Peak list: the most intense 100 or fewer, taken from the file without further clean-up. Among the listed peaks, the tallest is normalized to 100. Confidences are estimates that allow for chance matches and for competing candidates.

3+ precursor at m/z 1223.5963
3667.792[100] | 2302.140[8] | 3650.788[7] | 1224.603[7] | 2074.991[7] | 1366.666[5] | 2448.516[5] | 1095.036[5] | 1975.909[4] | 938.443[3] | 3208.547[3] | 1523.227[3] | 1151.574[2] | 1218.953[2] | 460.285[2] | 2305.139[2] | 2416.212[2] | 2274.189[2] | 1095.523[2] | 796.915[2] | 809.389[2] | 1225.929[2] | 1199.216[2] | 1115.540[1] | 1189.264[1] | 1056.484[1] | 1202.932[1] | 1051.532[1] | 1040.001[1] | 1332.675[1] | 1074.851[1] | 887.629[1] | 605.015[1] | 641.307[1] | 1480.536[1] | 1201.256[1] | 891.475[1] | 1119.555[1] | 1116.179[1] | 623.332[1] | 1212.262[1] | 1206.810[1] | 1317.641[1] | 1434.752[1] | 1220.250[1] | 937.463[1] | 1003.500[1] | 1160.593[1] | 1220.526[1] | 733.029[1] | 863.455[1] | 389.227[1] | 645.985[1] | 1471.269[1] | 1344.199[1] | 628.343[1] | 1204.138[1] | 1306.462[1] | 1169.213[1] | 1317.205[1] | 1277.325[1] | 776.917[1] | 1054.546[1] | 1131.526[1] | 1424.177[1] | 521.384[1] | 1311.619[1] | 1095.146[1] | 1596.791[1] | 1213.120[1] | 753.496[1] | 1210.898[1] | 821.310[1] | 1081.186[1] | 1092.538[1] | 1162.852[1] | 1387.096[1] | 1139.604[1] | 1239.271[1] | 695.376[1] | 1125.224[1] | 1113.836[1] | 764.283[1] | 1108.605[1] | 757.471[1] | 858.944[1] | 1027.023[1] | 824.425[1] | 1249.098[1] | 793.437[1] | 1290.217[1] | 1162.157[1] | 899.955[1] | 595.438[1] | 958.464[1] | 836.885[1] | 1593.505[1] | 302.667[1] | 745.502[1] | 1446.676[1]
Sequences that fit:
1. LAAAQADM[Oxidation]ESSKEPGLFDVVIINDSLDQAYAELK via the M+1 peak	60%
2. other	40%
Neutral mass: 3667.767 Da (M+1 peak)
Fragment ions: 460.29 (y4), 623.33 (y5), 796.92 (y14^2), 937.46 (y8), 1027.02 (y18^2), 1095.04 (b21^2), 1119.56 (y10-18), 1151.57 (b22^2), 1160.59 (y21^2), 1332.68 (y24^2), 1366.67 (y12), 1523.23 (b29^2), 2302.14 (b22), 2416.21 (b23), 3208.55 (b30), 3667.79 (prec)

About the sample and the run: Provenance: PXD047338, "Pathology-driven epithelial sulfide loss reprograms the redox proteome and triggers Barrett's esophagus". Species sampled: Homo sapiens. Digestion of the proteins employed trypsin. Instrument of acquisition: timsTOF Pro 2.